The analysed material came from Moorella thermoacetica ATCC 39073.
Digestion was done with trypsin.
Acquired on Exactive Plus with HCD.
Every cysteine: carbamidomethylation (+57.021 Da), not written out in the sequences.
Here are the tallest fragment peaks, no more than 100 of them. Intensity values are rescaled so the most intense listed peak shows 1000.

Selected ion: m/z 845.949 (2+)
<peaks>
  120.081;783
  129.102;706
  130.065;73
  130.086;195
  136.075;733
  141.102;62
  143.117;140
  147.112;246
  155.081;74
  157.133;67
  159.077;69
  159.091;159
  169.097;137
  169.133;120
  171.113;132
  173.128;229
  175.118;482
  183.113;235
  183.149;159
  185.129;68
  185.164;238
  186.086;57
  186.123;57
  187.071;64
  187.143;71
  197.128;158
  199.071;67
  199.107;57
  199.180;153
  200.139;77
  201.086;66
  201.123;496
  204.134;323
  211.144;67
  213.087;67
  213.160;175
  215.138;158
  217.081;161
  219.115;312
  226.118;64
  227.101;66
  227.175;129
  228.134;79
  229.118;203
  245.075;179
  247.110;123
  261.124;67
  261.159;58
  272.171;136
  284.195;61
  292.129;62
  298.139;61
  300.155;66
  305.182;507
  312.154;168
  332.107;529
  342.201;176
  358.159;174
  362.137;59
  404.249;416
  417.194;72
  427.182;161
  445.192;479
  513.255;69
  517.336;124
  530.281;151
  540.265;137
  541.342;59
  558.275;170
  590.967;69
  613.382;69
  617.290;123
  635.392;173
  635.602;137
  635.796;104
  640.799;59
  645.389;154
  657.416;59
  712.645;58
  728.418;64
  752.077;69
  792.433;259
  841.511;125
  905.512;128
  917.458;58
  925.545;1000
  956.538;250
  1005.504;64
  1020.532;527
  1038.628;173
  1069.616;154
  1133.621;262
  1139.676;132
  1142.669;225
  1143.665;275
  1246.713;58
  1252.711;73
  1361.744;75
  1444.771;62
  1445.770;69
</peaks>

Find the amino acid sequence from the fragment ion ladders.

The neutral mass is 1689.883 Da for the 2+ precursor at m/z 845.949.

The y series is read from the C-terminus and starts from water plus a proton (19.018):
y1 147.112: +128.094 = K
y2 204.134: +57.022 = G
y3 305.182: +101.048 = T
y4 404.249: +99.067 = V
y5 517.336: +113.087 = L/I
y6 645.389: +128.053 = Q
y7 792.433: +147.044 = M(+15.99)
y8 905.512: +113.079 = L/I
y9 1020.532: +115.020 = D
y10 1133.621: +113.089 = L/I
y11 1246.713: +113.092 = L/I
Beyond the last y ion, up to the whole peptide (MH+): 444.18 = a stretch that the mass alone does not identify

b series from the N-terminal end, starting value H+ (1.007):
b2 201.123: +200.116 = a gap (could be L/I + S, or T + V, in either order)
b4 445.192: +244.069 = a gap (could be D + E, or M(+15.99) + P, in either order)
b5 558.275: +113.083 = L/I

Combined: (200.116 Da)(244.069 Da)LLDLM(ox)QLVTGK. These steps give only the mass of each gap. L stands for leucine or isoleucine, which have the same mass.

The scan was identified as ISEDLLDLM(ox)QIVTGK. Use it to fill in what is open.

Gap 200.116 -> IS (200.116)
Gap 244.069 -> ED (244.070)
The whole peptide comes to 1689.886 Da, against 1689.883 measured.

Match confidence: 0.99
Fragment assignments: 147.112 [y1+], 204.134 [y2+], 305.182 [y3+], 404.249 [y4+], 517.336 [y5+], 645.389 [y6+], 792.433 [y7+], 905.512 [y8+], 1020.532 [y9+], 1133.621 [y10+], 1246.713 [y11+], 201.123 [b2+], 445.192 [b4+], 558.275 [b5+], 129.102 [y1-H2O+], 130.086 [y1-NH3+], 186.123 [y2-H2O+], 841.511 [y8-CH4SO+], 956.538 [y9-CH4SO+], 1069.616 [y10-CH4SO+], 183.113 [b2-H2O+], 312.154 [b3-H2O+], 427.182 [b4-H2O+], 540.265 [b5-H2O+], 173.128 [a2+], 417.194 [a4+], 530.281 [a5+], 332.107 [internal SED], 342.201 [internal DLL], 358.159 [internal EDL]